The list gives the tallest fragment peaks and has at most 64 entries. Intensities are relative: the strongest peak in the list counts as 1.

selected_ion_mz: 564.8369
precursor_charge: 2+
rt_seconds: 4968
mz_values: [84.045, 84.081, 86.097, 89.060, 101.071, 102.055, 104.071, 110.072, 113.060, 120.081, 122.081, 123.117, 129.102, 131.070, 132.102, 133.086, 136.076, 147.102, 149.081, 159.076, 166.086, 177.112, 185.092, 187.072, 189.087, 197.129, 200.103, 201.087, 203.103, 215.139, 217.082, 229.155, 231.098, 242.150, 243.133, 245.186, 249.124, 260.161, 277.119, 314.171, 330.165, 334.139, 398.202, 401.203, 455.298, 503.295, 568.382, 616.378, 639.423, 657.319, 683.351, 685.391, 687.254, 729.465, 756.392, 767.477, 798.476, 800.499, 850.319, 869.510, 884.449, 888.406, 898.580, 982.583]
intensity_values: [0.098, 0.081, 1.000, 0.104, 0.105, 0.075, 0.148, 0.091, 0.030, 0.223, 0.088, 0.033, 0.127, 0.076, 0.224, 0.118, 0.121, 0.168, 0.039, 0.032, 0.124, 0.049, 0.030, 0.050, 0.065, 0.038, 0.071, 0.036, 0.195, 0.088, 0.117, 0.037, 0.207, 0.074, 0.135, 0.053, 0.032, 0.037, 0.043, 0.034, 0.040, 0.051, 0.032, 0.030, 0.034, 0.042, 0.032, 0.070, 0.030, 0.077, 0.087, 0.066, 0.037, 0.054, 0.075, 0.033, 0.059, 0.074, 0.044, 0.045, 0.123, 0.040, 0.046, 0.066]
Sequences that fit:
1. TELNKVIAQL, high
Modified residues: none
Chemical formula: C50H89N13O16
Precursor mass error: +3.7 ppm
Share of listed intensity explained: 44%
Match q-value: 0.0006
Source protein: DNA repair protein RAD50 (RAD50, Q92878)
Protein positions: 978-987
Precursor neutral mass: 1127.659 Da
Stretches of unproven order: T1-E2, L3-V6
Explained peaks: y1 (132.102), y2 (260.161), y8 (898.580), b2 (231.098), b6 (685.391), b7 (798.476), b8 (869.510), y2-H2O (242.150), y2-NH3 (243.133), y3-NH3 (314.171), a2 (203.103), LNKV internal (455.298), imm E-H2O (84.045), imm K-NH3 (84.081), imm L/I (86.097), imm Q (101.071), imm E (102.055)

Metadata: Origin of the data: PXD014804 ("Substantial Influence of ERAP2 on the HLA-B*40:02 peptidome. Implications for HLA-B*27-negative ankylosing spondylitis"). The sample was sourced from Homo sapiens. The study asks how the aminopeptidase ERAP2 shapes the peptide repertoire presented by HLA-B*40:02, an MHC class I allele linked to ankylosing spondylitis. HLA-B*40:02-bound peptides from wild-type and CRISPR ERAP2-knockout C1R-B*40:02 transfectant cells were compared by label-free quantitative LC-MS/MS, with three independent preparations per cell line. The sample: strain: HMy2.C1R transfected with HLA-B*40:02; material: B lymphoblastoid cells; extract: HLA class I-bound peptides (W6/32 immunoaffinity, acid elution). The spectra come from peptides that were not subjected to protease digestion. The peptide ions were fragmented by HCD; the mass spectrometer was Q Exactive.